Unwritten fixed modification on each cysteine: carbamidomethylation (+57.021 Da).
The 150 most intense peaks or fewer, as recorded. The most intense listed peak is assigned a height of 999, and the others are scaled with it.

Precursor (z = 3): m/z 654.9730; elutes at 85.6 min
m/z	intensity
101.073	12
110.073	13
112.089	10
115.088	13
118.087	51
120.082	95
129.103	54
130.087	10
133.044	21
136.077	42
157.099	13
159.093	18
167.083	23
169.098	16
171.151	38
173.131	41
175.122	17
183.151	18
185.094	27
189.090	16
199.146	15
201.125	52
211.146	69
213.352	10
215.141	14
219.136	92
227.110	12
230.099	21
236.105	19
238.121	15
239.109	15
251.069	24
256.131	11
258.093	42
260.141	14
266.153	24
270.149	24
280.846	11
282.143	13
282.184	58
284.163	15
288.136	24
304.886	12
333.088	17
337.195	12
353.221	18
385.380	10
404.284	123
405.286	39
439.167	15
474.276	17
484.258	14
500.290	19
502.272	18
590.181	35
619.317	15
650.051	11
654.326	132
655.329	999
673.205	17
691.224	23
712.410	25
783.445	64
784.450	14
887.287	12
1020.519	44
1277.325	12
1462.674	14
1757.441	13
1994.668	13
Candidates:
* APSVFPLAPCCGDTPSSTV | 0.90
Elemental formula: C84H131N21O29S2
Mass error: +5.5 ppm
Share of listed intensity explained: 22%
Bonds covered: 7 of 18
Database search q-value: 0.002
Precursor neutral mass: 1961.897 Da
Order not shown by the fragments: A1-P2, V4-F5, P6-L7, P9-S17
Annotation:
mz,ion
118.087,y1+
120.082,imm(F)
133.044,imm(C(cam))
169.098,b2+
201.125,y2-H2O+
219.136,y2+
238.121,b3-H2O+
256.131,b3+
266.153,int PSV-H2O
282.184,int PLA
284.163,int PSV
333.088,int CGD
474.276,a5+
484.258,b5-H2O+
502.272,b5+
691.224,int PCCGDT
712.410,b7+
783.445,b8+
784.450,b8+ 13C

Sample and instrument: Sample from Oryctolagus sp. 'Rabbit_OD'. Recorded for this sample: material: purified SUMO-remnant antibody; treatment: cross-linked with NQTGG peptide (DSS). Proteolytic enzyme: trypsin.